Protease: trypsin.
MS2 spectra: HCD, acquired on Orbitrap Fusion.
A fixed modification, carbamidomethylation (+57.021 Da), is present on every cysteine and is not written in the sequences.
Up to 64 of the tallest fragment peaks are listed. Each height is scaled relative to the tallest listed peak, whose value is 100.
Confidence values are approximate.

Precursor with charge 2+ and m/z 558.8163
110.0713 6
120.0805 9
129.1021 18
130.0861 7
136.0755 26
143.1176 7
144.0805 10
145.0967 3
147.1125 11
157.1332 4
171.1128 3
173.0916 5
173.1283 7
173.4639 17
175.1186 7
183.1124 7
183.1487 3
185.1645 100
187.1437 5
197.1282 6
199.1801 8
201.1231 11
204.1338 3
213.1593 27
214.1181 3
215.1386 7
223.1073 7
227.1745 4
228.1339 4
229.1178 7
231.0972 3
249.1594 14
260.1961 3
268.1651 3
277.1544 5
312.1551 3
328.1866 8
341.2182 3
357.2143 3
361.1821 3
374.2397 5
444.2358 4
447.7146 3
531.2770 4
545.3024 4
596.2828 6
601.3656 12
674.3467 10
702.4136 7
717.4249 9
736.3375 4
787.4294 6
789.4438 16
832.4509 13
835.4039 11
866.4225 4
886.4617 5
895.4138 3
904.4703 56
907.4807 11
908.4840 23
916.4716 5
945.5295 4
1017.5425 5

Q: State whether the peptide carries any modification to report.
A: The answer is no.

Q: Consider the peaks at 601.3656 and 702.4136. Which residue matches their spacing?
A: Between the peaks lies a gap of 101.0480, matching threonine (T), for which the residue mass is 101.0477.

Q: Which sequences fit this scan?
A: VIDSTGGLNLK 0.99

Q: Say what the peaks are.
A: 185.1645 -> a2 | 904.4703 -> y9 | 213.1593 -> b2 | 129.1021 -> y1-H2O | 789.4438 -> y8 | 601.3656 -> y6 | 147.1125 -> y1 | 201.1231 -> int ID-CO | 328.1866 -> b3 | 130.0861 -> y1-NH3 | 143.1176 -> int GL-CO | 702.4136 -> y7 | 229.1178 -> int ID | 886.4617 -> y9-H2O | 374.2397 -> y3 | 228.1339 -> int LN | 171.1128 -> int GL | 341.2182 -> int LNL | 357.2143 -> y3-NH3 | 260.1961 -> y2

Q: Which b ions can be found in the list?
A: b2 and b3.